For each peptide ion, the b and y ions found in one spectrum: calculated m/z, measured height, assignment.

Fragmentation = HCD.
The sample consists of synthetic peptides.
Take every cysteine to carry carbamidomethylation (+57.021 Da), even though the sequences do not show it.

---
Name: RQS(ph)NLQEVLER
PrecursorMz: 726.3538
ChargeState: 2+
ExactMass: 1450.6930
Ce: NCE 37
ms2:
- [175.119, 1.00, "y1"]
- [285.167, 0.23, "b2"]
- [304.162, 0.10, "y2"]
- [417.246, 0.10, "y3"]
- [516.314, 0.25, "y4"]
- [645.357, 0.12, "y5"]
- [773.415, 0.15, "y6"]
- [807.351, 0.05, "b6"]
- [886.499, 0.14, "y7"]
- [936.393, 0.14, "b7"]
- [1000.542, 0.28, "y8"]
- [1035.462, 0.06, "b8"]

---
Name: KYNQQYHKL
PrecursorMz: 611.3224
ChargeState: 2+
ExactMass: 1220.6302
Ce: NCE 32
ms2:
- [260.197, 0.64, "y2"]
- [292.166, 0.09, "b2"]
- [397.256, 0.31, "y3"]
- [481.728, 0.12, "b7 2+"]
- [545.775, 1.00, "b8 2+"]
- [547.275, 0.08, "y8 2+"]
- [825.389, 0.17, "b6"]
- [930.479, 0.55, "y7"]
- [962.448, 0.85, "b7"]
- [1093.542, 0.36, "y8"]

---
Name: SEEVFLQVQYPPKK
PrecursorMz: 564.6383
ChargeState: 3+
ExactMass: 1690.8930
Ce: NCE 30
ms2:
- [147.113, 0.15, "y1"]
- [217.082, 0.74, "b2"]
- [275.208, 0.09, "y2"]
- [346.124, 0.34, "b3"]
- [372.261, 0.13, "y3"]
- [445.193, 0.12, "b4"]
- [469.313, 1.00, "y4"]
- [494.285, 0.06, "y8 2+"]
- [550.827, 0.13, "y9 2+"]
- [592.261, 0.14, "b5"]
- [624.361, 0.26, "y10 2+"]
- [632.377, 0.34, "y5"]
- [673.895, 0.10, "y11 2+"]
- [705.345, 0.06, "b6"]
- [738.417, 0.21, "y12 2+"]
- [760.435, 0.24, "y6"]
- [833.404, 0.03, "b7"]
- [859.504, 0.38, "y7"]
- [932.472, 0.02, "b8"]
- [987.562, 0.30, "y8"]
- [1100.646, 0.13, "y9"]
- [1247.715, 0.09, "y10"]

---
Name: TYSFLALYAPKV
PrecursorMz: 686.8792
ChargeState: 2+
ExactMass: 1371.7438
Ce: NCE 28
ms2:
- [246.181, 0.10, "y2"]
- [265.118, 0.68, "b2"]
- [343.234, 0.73, "y3"]
- [352.150, 0.23, "b3"]
- [414.271, 0.40, "y4"]
- [499.219, 0.04, "b4"]
- [577.334, 0.27, "y5"]
- [612.303, 0.05, "b5"]
- [683.340, 0.05, "b6"]
- [690.419, 0.25, "y6"]
- [761.456, 0.52, "y7"]
- [796.424, 0.03, "b7"]
- [874.540, 0.33, "y8"]
- [959.487, 0.02, "b8"]
- [1021.608, 0.23, "y9"]
- [1030.524, 0.01, "b9"]
- [1108.640, 1.00, "y10"]
- [1271.703, 0.02, "y11"]

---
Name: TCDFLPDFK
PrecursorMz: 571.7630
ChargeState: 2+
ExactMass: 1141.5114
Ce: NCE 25
ms2:
- [147.113, 0.06, "y1"]
- [262.086, 0.60, "b2"]
- [294.181, 0.39, "y2"]
- [377.113, 0.27, "b3"]
- [409.208, 0.03, "y3"]
- [506.261, 0.82, "y4"]
- [521.239, 0.29, "y8 2+"]
- [524.181, 0.18, "b4"]
- [619.345, 0.21, "y5"]
- [637.265, 0.16, "b5"]
- [766.413, 0.27, "y6"]
- [849.345, 0.02, "b7"]
- [881.440, 1.00, "y7"]
- [1041.471, 0.06, "y8"]

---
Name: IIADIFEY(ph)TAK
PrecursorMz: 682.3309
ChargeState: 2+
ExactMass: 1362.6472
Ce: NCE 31
ms2:
- [147.113, 0.03, "y1"]
- [218.150, 0.02, "y2"]
- [227.175, 0.53, "b2"]
- [298.213, 0.06, "b3"]
- [319.198, 0.05, "y3"]
- [413.239, 0.21, "b4"]
- [476.215, 0.02, "y7 2+"]
- [526.324, 0.02, "b5"]
- [562.227, 0.16, "y4"]
- [625.789, 0.01, "y10 2+"]
- [691.270, 0.17, "y5"]
- [838.338, 0.55, "y6"]
- [951.422, 0.21, "y7"]
- [1066.449, 0.28, "y8"]
- [1137.486, 1.00, "y9"]
- [1250.570, 0.09, "y10"]

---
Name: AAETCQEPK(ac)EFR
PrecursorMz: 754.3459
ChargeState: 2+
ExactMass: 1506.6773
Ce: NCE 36
ms2:
- [143.081, 0.21, "b2"]
- [175.119, 0.11, "y1"]
- [272.124, 0.08, "b3"]
- [322.187, 0.22, "y2"]
- [373.172, 0.04, "b4"]
- [451.230, 0.08, "y3"]
- [621.336, 0.05, "y4"]
- [718.388, 1.00, "y5"]
- [847.431, 0.27, "y6"]
- [975.489, 0.26, "y7"]
- [1135.520, 0.24, "y8"]
- [1236.568, 0.17, "y9"]
- [1365.610, 0.03, "y10"]

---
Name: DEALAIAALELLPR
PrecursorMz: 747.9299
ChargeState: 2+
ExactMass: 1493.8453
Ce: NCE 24
ms2:
- [175.119, 0.03, "y1"]
- [245.077, 0.13, "b2"]
- [272.172, 1.00, "y2"]
- [316.114, 0.49, "b3"]
- [385.256, 0.39, "y3"]
- [429.198, 0.25, "b4"]
- [498.340, 0.15, "y4"]
- [500.235, 0.53, "b5"]
- [613.319, 0.25, "b6"]
- [627.382, 0.31, "y5"]
- [684.356, 0.19, "b7"]
- [740.466, 0.29, "y6"]
- [755.393, 0.24, "b8"]
- [811.504, 0.49, "y7"]
- [868.477, 0.15, "b9"]
- [882.541, 0.82, "y8"]
- [995.625, 0.52, "y9"]
- [997.520, 0.29, "b10"]
- [1066.662, 0.49, "y10"]
- [1110.604, 0.24, "b11"]
- [1179.746, 0.09, "y11"]
- [1223.688, 0.08, "b12"]
- [1250.783, 0.02, "y12"]

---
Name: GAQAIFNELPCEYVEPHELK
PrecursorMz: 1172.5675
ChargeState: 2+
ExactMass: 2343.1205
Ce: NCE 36
ms2:
- [129.066, 0.12, "b2"]
- [147.113, 0.04, "y1"]
- [257.124, 0.72, "b3"]
- [260.197, 0.04, "y2"]
- [328.162, 0.70, "b4"]
- [389.239, 0.12, "y3"]
- [441.246, 0.11, "b5"]
- [526.298, 0.17, "y4"]
- [623.351, 1.00, "y5"]
- [700.829, 0.01, "y11 2+"]
- [752.394, 0.11, "y6"]
- [831.400, 0.04, "b8"]
- [851.462, 0.06, "y7"]
- [1014.525, 0.06, "y8"]
- [1143.568, 0.02, "y9"]
- [1303.599, 0.02, "y10"]
- [1400.651, 0.22, "y11"]
- [1513.736, 0.03, "y12"]
- [1903.890, 0.02, "y15"]

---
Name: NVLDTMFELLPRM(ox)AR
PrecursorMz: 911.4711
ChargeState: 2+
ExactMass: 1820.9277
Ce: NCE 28
ms2:
- [175.119, 0.10, "y1"]
- [214.119, 0.10, "b2"]
- [246.156, 0.01, "y2"]
- [327.203, 0.02, "b3"]
- [393.191, 0.01, "y3"]
- [436.760, 0.04, "y7 2+"]
- [442.230, 0.02, "b4"]
- [543.277, 0.02, "b5"]
- [640.336, 0.01, "y10 2+"]
- [646.345, 0.08, "y5"]
- [674.318, 0.02, "b6"]
- [690.860, 1.00, "y11 2+"]
- [748.373, 0.04, "y12 2+"]
- [759.429, 0.01, "y6"]
- [804.915, 0.05, "y13 2+"]
- [821.386, 0.02, "b7"]
- [854.450, 0.02, "y14 2+"]
- [872.513, 0.07, "y7"]
- [950.429, 0.07, "b8"]
- [1063.513, 0.06, "b9"]
- [1176.597, 0.05, "b10"]
- [1647.823, 0.02, "b14"]

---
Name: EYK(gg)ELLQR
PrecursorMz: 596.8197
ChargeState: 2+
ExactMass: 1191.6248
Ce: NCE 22
ms2:
- [175.119, 0.43, "y1"]
- [293.113, 0.12, "b2"]
- [303.178, 0.51, "y2"]
- [416.262, 0.65, "y3"]
- [450.767, 0.79, "y6 2+"]
- [529.346, 0.42, "y4"]
- [532.298, 0.33, "y7 2+"]
- [535.251, 0.39, "b3"]
- [658.388, 1.00, "y5"]
- [664.294, 0.08, "b4"]
- [777.378, 0.14, "b5"]
- [890.462, 0.09, "b6"]
- [900.526, 0.47, "y6"]
- [1018.520, 0.15, "b7"]

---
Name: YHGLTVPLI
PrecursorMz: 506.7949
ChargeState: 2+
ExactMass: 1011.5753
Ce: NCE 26
ms2:
- [132.102, 0.26, "y1"]
- [245.186, 0.08, "y2"]
- [301.130, 0.04, "b2"]
- [336.179, 0.03, "b6 2+"]
- [342.239, 0.48, "y3"]
- [358.151, 0.02, "b3"]
- [384.706, 0.30, "b7 2+"]
- [441.248, 0.01, "b8 2+"]
- [471.235, 0.03, "b4"]
- [572.283, 0.06, "b5"]
- [671.351, 1.00, "b6"]
- [768.404, 0.04, "b7"]
- [881.488, 0.30, "b8"]

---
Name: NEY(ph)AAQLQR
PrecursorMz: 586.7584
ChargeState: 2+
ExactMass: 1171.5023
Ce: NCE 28
ms2:
- [175.119, 0.19, "y1"]
- [244.093, 0.39, "b2"]
- [303.178, 0.28, "y2"]
- [416.262, 0.42, "y3"]
- [487.122, 0.26, "b3"]
- [529.737, 0.06, "y8 2+"]
- [544.320, 0.43, "y4"]
- [558.160, 0.14, "b4"]
- [615.357, 0.60, "y5"]
- [629.197, 0.06, "b5"]
- [686.394, 0.80, "y6"]
- [757.255, 0.03, "b6"]
- [870.339, 0.02, "b7"]
- [929.424, 1.00, "y7"]
- [1058.467, 0.02, "y8"]